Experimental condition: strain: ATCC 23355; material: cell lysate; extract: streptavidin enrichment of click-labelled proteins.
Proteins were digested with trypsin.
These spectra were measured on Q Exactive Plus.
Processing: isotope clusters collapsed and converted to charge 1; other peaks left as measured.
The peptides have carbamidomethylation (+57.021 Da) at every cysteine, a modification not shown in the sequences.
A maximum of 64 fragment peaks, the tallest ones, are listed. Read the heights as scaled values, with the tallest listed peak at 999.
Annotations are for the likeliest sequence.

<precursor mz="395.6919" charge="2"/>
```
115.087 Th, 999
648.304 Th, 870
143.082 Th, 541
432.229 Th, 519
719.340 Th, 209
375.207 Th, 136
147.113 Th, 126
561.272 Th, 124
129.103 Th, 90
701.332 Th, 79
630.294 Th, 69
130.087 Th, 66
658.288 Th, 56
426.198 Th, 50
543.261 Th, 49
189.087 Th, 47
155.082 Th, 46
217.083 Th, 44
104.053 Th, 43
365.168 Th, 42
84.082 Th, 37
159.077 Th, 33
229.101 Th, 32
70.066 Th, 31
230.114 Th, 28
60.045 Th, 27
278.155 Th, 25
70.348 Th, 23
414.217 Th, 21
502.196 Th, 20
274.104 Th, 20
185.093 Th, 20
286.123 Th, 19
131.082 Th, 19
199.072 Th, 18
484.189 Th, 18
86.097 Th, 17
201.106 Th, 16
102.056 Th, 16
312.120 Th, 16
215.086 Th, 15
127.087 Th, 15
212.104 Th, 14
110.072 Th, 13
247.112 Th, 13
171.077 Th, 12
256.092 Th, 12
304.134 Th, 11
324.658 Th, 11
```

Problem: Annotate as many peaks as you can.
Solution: 147.113 (y(1)+) | 278.155 (y(2)+) | 375.207 (y(3)+) | 432.229 (y(4)+) | 561.272 (y(5)+) | 648.304 (y(6)+) | 324.658 (y(6)++) | 719.340 (y(7)+) | 143.082 (b(2)+) | 230.114 (b(3)+) | 129.103 (y(1)-H2O+) | 130.087 (y(1)-NH3+) | 414.217 (y(4)-H2O+) | 543.261 (y(5)-H2O+) | 630.294 (y(6)-H2O+) | 701.332 (y(7)-H2O+) | 212.104 (b(3)-H2O+) | 115.087 (a(2)+) | 127.087 (GP-CO internal) | 131.082 (AS-CO internal) | 155.082 (GP internal) | 159.077 (AS internal) | 189.087 (SE-CO internal) | 199.072 (SE-H2O internal) | 201.106 (PM-CO internal) | 217.083 (SE internal) | 229.101 (PM internal) | 256.092 (SEG-H2O internal) | 274.104 (SEG internal) | 286.123 (GPM internal) | 60.045 (imm S) | 70.066 (imm P) | 84.082 (imm K-NH3) | 102.056 (imm E) | 104.053 (imm M)

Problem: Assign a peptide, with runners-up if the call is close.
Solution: AASEGPMK
Confidence in the match: firm, 99%

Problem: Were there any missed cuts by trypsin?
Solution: No, none.